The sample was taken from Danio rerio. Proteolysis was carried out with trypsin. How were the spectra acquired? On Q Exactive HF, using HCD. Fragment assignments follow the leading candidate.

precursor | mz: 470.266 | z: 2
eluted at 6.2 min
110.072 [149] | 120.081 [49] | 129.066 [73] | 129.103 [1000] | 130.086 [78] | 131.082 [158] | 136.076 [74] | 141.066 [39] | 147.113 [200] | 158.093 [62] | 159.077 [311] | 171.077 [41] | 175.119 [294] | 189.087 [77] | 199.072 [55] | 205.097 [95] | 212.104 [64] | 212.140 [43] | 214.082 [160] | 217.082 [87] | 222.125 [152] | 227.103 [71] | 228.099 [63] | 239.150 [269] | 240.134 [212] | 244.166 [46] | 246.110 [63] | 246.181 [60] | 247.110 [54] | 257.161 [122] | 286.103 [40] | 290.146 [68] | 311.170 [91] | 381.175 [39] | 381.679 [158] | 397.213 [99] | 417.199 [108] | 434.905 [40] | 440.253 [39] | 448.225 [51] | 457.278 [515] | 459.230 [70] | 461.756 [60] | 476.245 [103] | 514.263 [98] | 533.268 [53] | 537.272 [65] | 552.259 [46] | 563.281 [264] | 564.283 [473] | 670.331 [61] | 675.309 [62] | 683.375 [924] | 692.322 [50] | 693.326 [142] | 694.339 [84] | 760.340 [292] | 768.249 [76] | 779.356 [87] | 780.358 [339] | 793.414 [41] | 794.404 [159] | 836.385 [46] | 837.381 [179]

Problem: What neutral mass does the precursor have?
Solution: Multiplying (m/z − 1.00728) by 2 gives a neutral mass of 938.517 Da.

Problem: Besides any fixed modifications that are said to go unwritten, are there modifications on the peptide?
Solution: No reportable modification.

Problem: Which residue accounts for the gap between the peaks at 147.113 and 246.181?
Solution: The difference is 99.068, which corresponds to valine (V), residue mass 99.068.

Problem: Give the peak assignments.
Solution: [(129.103, "y1-H2O"), (130.086, "y1-NH3"), (147.113, "y1"), (239.150, "b2-H2O"), (240.134, "b2-NH3"), (246.181, "y2"), (257.161, "b2"), (311.170, "internal PNV"), (397.213, "b7^2"), (440.253, "y4-NH3"), (457.278, "y4"), (461.756, "parent-NH3^2"), (563.281, "b5-NH3"), (683.375, "y6"), (793.414, "b7"), (794.404, "y7-NH3")]

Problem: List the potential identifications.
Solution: KQPEPNVK
Match confidence: 0.95
Probably mixed in: TGSESSVDR, 2+, precursor 469.21. Ions: b2 159.077, y1 175.119, b3 246.110, y2 290.146, y4 476.245, y6 692.322, y7 779.356